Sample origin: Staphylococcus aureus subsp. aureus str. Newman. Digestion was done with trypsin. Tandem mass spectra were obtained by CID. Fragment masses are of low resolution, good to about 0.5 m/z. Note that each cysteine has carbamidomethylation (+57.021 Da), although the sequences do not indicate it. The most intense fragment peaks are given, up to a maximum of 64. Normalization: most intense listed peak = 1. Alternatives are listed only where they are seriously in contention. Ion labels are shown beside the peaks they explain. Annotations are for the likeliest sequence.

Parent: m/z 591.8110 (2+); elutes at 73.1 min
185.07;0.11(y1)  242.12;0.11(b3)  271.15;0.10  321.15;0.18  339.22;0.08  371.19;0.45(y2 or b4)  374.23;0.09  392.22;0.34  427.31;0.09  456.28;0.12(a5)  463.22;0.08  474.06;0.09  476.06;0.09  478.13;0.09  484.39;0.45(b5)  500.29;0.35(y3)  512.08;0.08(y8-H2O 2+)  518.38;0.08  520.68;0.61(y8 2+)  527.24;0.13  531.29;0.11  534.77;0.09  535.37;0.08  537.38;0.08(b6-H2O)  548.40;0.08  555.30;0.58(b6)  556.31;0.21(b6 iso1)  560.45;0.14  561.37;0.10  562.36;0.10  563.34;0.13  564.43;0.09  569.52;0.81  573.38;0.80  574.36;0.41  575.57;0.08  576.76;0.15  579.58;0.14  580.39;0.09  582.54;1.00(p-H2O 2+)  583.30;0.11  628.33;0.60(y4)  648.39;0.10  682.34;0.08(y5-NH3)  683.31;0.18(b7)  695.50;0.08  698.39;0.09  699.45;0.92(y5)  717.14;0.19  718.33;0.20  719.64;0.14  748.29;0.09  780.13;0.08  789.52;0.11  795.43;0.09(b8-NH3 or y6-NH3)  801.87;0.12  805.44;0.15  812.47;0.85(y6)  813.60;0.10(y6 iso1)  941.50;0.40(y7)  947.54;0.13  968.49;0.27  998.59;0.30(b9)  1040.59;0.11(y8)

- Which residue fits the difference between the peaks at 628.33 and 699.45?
  Subtraction gives 71.12, which matches the residue mass of alanine (A) (71.04).

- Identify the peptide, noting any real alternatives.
  AAVELAQEWR[Label:13C(6)15N(4)]
Assignment confidence: 0.99

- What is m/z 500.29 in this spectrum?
  m/z: 500.29 | Ion: y3 | Description: the last 3 residues (EWR), charge 1+

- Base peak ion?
  At m/z 582.54 the ion is p-H2O 2+, which denotes the whole peptide after loss of water.

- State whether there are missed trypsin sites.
  Zero.

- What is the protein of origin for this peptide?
  ATP-dependent protease subunit HslV (hslV, A6QGF3), residues 83 to 92.